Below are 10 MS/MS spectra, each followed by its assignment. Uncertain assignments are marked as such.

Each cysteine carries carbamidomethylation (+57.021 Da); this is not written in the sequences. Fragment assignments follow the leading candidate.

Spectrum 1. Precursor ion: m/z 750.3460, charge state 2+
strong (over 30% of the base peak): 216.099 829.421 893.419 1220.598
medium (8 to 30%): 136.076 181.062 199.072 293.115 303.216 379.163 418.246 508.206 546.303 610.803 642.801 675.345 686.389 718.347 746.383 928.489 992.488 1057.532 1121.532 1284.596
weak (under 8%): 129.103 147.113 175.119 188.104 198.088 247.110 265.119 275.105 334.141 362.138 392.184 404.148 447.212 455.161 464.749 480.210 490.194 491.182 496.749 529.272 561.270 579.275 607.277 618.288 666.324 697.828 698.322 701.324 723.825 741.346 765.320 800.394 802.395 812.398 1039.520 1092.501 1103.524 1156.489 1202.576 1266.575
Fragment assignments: 129.103 y1-H2O; 136.076 immonium Y; 147.113 y1; 188.104 a2; 198.088 b2-H2O; 199.072 b2-NH3; 216.099 b2; 247.110 internal-VM(ox); 265.119 internal-YE-CO; 275.105 internal-YE-H2O; 293.115 internal-YE; 303.216 y2; 362.138 b3-NH3; 379.163 b3; 392.184 internal-YEV; 418.246 y3; 447.212 y7++; 464.749 y8-CH4SO++; 480.210 a4; 490.194 b4-H2O; 491.182 b4-NH3; 496.749 y8++; 508.206 b4; 529.272 y4-NH3; 546.303 y4; 561.270 y9++; 607.277 b5; 610.803 y10-CH4SO++; 642.801 y10++; 675.345 y5; 697.828 y11-H2O++; 698.322 y11-NH3++; 718.347 precursor-CH4SO++; 741.346 precursor-H2O++; 746.383 y6; 829.421 y7-CH4SO; 893.419 y7; 928.489 y8-CH4SO; 992.488 y8; 1057.532 y9-CH4SO; 1103.524 y9-H2O; 1121.532 y9; 1220.598 y10-CH4SO; 1266.575 y10-H2O; 1284.596 y10
Putative IDs:
#1 SQYEVM(ox)AEQN(deam)RK: 99%

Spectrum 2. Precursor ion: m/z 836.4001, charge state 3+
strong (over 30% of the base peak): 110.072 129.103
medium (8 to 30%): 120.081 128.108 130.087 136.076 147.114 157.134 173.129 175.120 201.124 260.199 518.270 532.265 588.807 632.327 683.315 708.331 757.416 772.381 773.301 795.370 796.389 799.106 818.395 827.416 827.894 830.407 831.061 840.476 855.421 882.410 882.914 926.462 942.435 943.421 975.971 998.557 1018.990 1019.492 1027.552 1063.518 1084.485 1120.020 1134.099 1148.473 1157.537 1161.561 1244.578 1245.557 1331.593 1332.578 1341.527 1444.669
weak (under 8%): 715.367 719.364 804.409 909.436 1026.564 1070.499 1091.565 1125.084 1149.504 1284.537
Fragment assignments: 110.072 immonium H; 120.081 immonium F; 175.120 y1; 532.265 b9++; 588.807 b10++; 632.327 b11++; 708.331 y7; 719.364 b13++; 795.370 y8; 830.407 precursor-H2O+++; 855.421 b7; 909.436 b8-NH3; 926.462 b8; 942.435 y9; 1063.518 b9; 1070.499 y10; 1157.537 y11; 1244.578 y12; 1331.593 y13; 1444.669 y14
Putative IDs:
#1 (ac)-RLLEGEDAHLSSSQFSSGSQSSR: 80%

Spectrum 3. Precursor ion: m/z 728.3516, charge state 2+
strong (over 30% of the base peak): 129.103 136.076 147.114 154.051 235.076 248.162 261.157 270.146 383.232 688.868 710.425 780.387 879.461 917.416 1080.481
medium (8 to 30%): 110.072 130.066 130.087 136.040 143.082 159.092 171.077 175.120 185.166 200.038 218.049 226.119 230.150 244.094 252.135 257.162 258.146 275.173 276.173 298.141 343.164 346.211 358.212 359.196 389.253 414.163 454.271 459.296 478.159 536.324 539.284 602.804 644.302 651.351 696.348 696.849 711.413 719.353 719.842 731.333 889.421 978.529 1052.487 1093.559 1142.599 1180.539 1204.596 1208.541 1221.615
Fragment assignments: 129.103 y1-H2O; 130.087 y1-NH3; 136.076 immonium Y; 147.114 y1; 159.092 immonium W; 230.150 y2-H2O; 248.162 y2; 358.212 y3-H2O; 359.196 y3-NH3; 539.284 y4; 644.302 b6; 719.842 precursor-NH3++; 731.333 b7; 889.421 a8; 917.416 b8; 1052.487 a9; 1080.481 b9; 1180.539 a10; 1208.541 b10
Putative IDs:
#1 SRAEAESWYQTK: 90%
Likely co-fragmented peptide: SM(ox)QDVVEDFKNK (2+), giving 235.076 b2; 261.157 y2; 389.253 y3; 536.324 y4; 651.351 y5; 780.387 y6; 879.461 y7; 978.529 y8; 1093.559 y9; 1221.615 y10

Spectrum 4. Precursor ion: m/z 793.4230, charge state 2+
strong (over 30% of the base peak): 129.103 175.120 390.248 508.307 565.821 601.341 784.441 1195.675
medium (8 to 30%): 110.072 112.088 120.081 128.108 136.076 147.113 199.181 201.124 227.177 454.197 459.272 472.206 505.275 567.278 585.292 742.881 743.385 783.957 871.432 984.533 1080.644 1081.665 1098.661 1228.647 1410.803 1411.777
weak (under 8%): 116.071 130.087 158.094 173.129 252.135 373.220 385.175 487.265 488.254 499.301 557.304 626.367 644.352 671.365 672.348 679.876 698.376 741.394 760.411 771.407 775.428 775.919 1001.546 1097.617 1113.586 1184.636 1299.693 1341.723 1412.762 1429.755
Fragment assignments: 112.088 immonium R-NH3; 128.108 a1; 158.094 y1-NH3; 175.120 y1; 252.135 b2-H2O; 385.175 b3; 454.197 b4-H2O; 472.206 b4; 567.278 b5-H2O; 585.292 b5; 601.341 y10++; 671.365 y5-H2O; 672.348 y5-NH3; 698.376 b6; 743.385 y6-NH3; 760.411 y6; 871.432 y7-NH3; 984.533 y8-NH3; 1001.546 y8; 1097.617 y9-NH3; 1184.636 y10-NH3
Putative IDs:
#1 (ac)-LNDSILQATEQRR: 90%

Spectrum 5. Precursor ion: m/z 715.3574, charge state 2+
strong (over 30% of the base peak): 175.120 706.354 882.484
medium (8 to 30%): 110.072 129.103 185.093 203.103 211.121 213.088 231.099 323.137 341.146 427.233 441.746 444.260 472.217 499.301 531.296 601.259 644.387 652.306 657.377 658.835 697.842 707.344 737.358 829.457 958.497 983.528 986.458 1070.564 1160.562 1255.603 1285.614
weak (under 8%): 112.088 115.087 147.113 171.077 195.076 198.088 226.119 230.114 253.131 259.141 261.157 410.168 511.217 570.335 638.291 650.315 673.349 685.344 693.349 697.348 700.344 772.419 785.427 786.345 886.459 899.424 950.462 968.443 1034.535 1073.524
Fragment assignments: 112.088 immonium R-NH3; 175.120 y1; 185.093 internal-SP; 253.131 b2-NH3; 259.141 y2-NH3; 427.233 y4-NH3; 444.260 y4; 472.217 b4; 531.296 y5; 601.259 b5; 650.315 y12-NH3++; 658.835 y12++; 706.354 precursor-H2O++; 786.345 b7; 829.457 y8; 899.424 b8; 958.497 y9; 968.443 b9-H2O; 986.458 b9; 1073.524 y10; 1160.562 y11; 1255.603 b12
Putative IDs:
#1 (ac)-ARSDEGQLSPATR: 85%

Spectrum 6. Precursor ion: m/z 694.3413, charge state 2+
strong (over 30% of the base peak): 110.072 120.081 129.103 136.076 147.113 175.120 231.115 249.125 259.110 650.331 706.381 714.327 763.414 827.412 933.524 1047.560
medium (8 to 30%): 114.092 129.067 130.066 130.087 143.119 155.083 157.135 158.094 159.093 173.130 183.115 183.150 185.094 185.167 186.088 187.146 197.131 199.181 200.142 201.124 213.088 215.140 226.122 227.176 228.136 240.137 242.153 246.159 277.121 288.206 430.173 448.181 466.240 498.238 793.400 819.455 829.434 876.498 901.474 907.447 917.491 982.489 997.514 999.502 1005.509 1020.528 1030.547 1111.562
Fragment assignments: 120.081 immonium F; 136.076 immonium Y; 158.094 y1-NH3; 175.120 y1; 249.125 a2; 259.110 b2-H2O; 277.121 b2; 430.173 b4-H2O; 448.181 b4; 466.240 y3; 650.331 y5-CH4SO; 714.327 y5; 763.414 y6-CH4SO; 827.412 y6; 876.498 y7-CH4SO; 933.524 y8-CH4SO; 997.514 y8; 1047.560 y9-CH4SO; 1111.562 y9
Putative IDs:
#1 (ac)-SFNGLLTM(ox)YQR: 80%

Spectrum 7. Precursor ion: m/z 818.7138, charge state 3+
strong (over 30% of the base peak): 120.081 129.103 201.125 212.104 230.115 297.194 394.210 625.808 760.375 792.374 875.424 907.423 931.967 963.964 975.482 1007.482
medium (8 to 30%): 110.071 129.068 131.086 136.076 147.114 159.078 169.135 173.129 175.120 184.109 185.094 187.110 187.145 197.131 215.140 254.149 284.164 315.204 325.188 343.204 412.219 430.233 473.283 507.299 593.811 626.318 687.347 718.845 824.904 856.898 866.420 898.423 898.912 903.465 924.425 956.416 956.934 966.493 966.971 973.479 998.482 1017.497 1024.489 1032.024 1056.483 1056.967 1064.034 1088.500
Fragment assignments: 120.081 immonium F; 129.068 b2; 159.078 internal-GT; 173.129 internal-LS-CO; 175.120 y1; 187.145 internal-TL-CO; 197.131 internal-TL-H2O; 201.125 internal-LS; 212.104 b3-H2O; 215.140 internal-TL; 230.115 b3; 315.204 a4; 325.188 b4-H2O; 343.204 b4; 412.219 b5-H2O; 430.233 b5; 625.808 y12-H3PO4++; 718.845 y14-H3PO4++; 792.374 y15-H3PO4++; 856.898 y16-H3PO4++; 903.465 y9-H3PO4; 907.423 y17-H3PO4++; 956.416 y17++; 963.964 y18-H3PO4++; 1007.482 y19-H3PO4++; 1056.483 y19++; 1064.034 y20-H3PO4++
Putative IDs:
#1 AGTLSITEFADM(ox)LSGNAGGFRS(ph)R: 70%
#2 AGTLSITEFADM(ox)LS(ph)GNAGGFRSR: 15%
Same sequence; the site is what is uncertain.

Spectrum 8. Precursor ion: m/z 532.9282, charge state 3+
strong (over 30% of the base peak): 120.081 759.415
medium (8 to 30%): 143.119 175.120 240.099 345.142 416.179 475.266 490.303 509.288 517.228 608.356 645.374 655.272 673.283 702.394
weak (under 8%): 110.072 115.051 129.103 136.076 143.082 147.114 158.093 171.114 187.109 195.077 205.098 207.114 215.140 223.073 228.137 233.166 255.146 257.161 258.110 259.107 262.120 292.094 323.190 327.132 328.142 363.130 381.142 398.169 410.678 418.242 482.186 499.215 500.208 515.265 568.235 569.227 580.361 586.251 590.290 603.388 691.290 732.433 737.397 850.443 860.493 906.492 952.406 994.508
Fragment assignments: 115.051 internal-GG; 120.081 immonium F; 143.082 a1; 143.119 internal-GL-CO; 158.093 y1-NH3; 171.114 internal-GL; 175.120 y1; 187.109 internal-SV; 205.098 internal-FG; 228.137 internal-GGL; 240.099 b2-H2O; 257.161 y2-NH3; 258.110 b2; 259.107 internal-GGGS; 262.120 internal-FGG; 323.190 y7++; 327.132 b3-H2O; 345.142 b3; 398.169 b4-H2O; 416.179 b4; 418.242 y4; 475.266 y5; 499.215 b5-H2O; 515.265 y6-NH3; 517.228 b5; 586.251 b6-H2O; 645.374 y7; 673.283 b7-H2O; 691.290 b7; 702.394 y8; 759.415 y9; 906.492 y10; 952.406 b10
Putative IDs:
#1 (ac)-QSSATSSFGGLGGGSVR: 90%

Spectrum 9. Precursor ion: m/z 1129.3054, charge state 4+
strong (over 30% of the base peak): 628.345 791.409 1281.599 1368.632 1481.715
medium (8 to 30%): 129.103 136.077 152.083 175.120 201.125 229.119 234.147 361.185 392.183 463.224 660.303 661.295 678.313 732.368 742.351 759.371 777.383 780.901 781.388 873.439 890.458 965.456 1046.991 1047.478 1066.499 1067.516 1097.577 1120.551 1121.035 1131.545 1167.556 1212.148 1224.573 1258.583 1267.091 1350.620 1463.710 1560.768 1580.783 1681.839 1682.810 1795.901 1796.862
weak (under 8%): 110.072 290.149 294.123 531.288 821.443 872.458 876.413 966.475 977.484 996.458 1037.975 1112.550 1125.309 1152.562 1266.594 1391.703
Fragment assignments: none made
Putative IDs: none found

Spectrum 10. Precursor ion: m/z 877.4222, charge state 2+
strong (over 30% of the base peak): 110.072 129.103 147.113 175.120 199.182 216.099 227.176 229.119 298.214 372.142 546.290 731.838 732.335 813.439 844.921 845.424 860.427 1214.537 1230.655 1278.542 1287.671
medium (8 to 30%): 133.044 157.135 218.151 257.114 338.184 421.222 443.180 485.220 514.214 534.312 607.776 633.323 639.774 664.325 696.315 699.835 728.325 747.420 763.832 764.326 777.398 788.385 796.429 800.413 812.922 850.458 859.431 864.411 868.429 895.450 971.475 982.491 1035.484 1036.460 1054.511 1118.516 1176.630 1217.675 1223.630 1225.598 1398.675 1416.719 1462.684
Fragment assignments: 129.103 y1-H2O; 147.113 y1; 218.151 y2; 229.119 a2; 257.114 b2; 372.142 b3; 443.180 b4; 514.214 b5; 845.424 precursor-CH4SO++; 1176.630 y10-CH4SO
Putative IDs:
#1 (ac)-DVDAAYM(ox)NKVELEAK: 30%

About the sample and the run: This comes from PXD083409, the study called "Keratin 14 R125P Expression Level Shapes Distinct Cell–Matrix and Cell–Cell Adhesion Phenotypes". This one is from Homo sapiens. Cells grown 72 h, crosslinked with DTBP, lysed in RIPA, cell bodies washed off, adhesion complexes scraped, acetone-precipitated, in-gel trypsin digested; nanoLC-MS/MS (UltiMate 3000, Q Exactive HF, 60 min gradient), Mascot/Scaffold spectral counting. Sample details: material: integrin adhesion complexes from keratinocytes; time: 72 h culture; extract: DTBP-crosslinked integrin adhesion complex isolation, in-gel trypsin digestion. Protease: trypsin. MS instrument: Q Exactive HF.